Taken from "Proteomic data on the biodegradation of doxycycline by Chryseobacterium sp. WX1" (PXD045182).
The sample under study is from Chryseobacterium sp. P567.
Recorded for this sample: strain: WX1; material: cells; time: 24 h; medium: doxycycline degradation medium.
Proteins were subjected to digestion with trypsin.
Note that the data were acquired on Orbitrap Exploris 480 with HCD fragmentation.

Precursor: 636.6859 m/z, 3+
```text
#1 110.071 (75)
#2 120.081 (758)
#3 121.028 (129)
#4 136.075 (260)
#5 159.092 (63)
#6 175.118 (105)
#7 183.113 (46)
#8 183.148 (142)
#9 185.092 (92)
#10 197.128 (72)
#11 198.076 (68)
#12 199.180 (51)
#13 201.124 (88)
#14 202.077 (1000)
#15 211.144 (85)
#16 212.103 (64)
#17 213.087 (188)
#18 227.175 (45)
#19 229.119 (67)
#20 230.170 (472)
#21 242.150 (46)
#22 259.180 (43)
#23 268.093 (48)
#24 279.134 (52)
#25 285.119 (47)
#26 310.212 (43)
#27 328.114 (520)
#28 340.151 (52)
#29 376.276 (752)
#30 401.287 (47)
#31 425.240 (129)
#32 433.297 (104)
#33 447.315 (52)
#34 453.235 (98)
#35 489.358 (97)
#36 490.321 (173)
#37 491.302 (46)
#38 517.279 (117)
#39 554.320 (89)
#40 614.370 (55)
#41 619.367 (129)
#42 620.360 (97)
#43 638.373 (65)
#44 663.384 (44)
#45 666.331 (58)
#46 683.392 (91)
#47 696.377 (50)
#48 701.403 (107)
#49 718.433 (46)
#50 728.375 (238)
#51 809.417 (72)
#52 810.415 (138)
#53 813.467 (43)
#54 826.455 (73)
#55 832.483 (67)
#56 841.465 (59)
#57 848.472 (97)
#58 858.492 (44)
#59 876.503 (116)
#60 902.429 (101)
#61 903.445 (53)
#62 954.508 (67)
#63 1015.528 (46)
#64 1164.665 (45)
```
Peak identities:
ion	m/z
y1	175.118
y3	401.287
y5	663.384
y6	826.455
y7	954.508
y11²⁺	696.377
b3	517.279
b5	728.375
b6	841.465
y6-NH3	809.417
a6	813.467
F immonium	120.081
Y immonium	136.075
whole tag	230.170
Sequence: (+229.16)-EASPNILQYFDILR
How sure: 0.80